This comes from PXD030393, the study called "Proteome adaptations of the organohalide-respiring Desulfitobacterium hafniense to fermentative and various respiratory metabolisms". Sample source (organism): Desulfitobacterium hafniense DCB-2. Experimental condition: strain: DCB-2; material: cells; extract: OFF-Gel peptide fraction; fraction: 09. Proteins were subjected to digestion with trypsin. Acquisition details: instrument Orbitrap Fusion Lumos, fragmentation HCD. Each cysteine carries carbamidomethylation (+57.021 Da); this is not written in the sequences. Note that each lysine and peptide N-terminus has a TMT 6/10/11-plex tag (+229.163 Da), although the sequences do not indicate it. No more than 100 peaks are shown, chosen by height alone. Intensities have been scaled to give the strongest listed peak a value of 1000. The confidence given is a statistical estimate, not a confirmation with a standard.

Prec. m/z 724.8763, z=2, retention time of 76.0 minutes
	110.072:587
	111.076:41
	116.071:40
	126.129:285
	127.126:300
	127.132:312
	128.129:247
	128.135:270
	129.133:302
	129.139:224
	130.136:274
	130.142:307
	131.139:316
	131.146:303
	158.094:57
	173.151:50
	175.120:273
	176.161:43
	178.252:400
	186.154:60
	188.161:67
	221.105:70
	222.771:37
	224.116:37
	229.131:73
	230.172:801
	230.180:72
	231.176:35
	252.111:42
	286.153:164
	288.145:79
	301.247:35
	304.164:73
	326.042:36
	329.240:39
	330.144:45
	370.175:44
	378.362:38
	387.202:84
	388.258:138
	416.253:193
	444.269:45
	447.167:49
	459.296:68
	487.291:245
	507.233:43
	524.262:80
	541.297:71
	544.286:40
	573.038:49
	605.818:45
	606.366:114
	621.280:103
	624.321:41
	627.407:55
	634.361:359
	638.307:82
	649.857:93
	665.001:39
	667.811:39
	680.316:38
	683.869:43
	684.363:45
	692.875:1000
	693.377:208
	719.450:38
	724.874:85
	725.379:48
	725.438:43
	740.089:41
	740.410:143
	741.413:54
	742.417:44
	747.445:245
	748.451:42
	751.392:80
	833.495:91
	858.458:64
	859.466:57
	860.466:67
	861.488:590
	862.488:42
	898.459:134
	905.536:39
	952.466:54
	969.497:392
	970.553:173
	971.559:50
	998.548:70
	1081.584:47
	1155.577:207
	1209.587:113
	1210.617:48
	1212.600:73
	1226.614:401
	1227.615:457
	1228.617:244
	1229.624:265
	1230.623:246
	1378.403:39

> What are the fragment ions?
{"175.120": "y(1) +R", "304.164": "y(2) +E", "416.253": "b(1) +W", "487.291": "b(2) +A", "634.361": "b(3) +F", "747.445": "b(4) +I", "861.488": "b(5) +N", "998.548": "b(6) +H", "158.094": "y(1)-NH3", "286.153": "y(2)-H2O", "387.202": "y(3)-CH4SO", "524.262": "y(4)-CH4SO", "638.307": "y(5)-CH4SO", "751.392": "y(6)-CH4SO", "898.459": "y(7)-CH4SO", "969.497": "y(8)-CH4SO", "1081.584": "b(7)-CH4SO", "388.258": "a(1)", "459.296": "a(2)", "606.366": "a(3)", "719.450": "a(4)", "833.495": "a(5)", "970.553": "a(6)", "692.875": "precursor-CH4SO++", "724.874": "precursor++", "110.072": "imm(H)", "230.172": "whole tag", "126.129": "reporter", "127.126": "reporter", "127.132": "reporter", "128.129": "reporter", "128.135": "reporter", "129.133": "reporter", "129.139": "reporter", "130.136": "reporter", "130.142": "reporter", "131.139": "reporter", "131.146": "reporter", "111.076": "imm(H) M+1", "231.176": "whole tag M+1", "693.377": "precursor-CH4SO++ M+1", "725.379": "precursor++ M+1", "748.451": "b(4) M+1", "862.488": "b(5) M+1", "971.559": "a(6) M+1"}

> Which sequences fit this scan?
WAFINHM[Oxidation]ER
Assignment confidence: near certain

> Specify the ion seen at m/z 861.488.
Peak at m/z 861.488, assigned b(5): the first 5 residues (WAFIN), charge 1+.

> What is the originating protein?
Metal dependent phosphohydrolase (Dhaf_2464, B8FU78), residues 3 to 11.

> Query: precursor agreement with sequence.
Error +10.1 ppm vs. calculated m/z 724.8689.

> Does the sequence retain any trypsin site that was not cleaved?
None were missed.